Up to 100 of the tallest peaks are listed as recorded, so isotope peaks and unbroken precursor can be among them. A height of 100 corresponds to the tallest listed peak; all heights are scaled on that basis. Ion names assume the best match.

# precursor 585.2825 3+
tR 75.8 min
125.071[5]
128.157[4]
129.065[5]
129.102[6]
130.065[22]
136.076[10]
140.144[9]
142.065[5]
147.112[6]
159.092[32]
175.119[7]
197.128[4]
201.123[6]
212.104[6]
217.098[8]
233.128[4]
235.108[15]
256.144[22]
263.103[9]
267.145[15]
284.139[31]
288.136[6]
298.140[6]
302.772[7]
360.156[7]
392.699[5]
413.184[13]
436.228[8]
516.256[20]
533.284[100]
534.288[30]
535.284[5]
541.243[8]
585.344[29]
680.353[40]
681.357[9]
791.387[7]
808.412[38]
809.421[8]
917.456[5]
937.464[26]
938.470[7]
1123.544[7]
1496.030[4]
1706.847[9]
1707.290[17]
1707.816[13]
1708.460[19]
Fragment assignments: 175.12 -> y1 +R; 436.23 -> y3 +NF; 533.28 -> y4 +P; 267.15 -> y4++; 680.35 -> y5 +F; 808.41 -> y6 +Q; 937.46 -> y7 +E; 1123.54 -> y8 +W; 263.10 -> b2 +FD; 516.26 -> y4-NH3; 791.39 -> y6-NH3; 235.11 -> a2; 201.12 -> internal LS; 212.10 -> internal PN; 256.14 -> internal PW-CO; 284.14 -> internal PW; 413.18 -> internal PWE; 541.24 -> internal PWEQ; 159.09 -> imm W; 534.29 -> y4 13C; 681.36 -> y5 13C; 809.42 -> y6 13C; 938.47 -> y7 13C
Putative IDs:
#1 FDLSAPWEQFPNFR 99%
Elemental formula: C84H112N20O22
Calculated monoisotopic mass: 1752.8260 Da
Precursor mass error: -0.2 ppm
Source protein: NADH dehydrogenase [ubiquinone] iron-sulfur protein 3, mitochondrial (ND-30, Q9VZU4)
Position in protein: 235-248
Order taken from the database: F1-D2, L3-P6, N12-F13

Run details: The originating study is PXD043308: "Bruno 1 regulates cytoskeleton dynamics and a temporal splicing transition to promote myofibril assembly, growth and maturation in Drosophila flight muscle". The sample analysed here came from Drosophila melanogaster. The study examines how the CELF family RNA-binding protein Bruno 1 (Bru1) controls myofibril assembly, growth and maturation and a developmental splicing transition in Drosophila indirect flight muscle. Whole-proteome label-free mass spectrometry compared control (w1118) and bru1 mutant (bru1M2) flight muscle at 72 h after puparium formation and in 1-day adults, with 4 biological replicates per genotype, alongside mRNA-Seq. Recorded for this sample: material: flight muscle. Proteins were cut into peptides with trypsin. The instrument was Q Exactive HF, and the fragmentation method was HCD.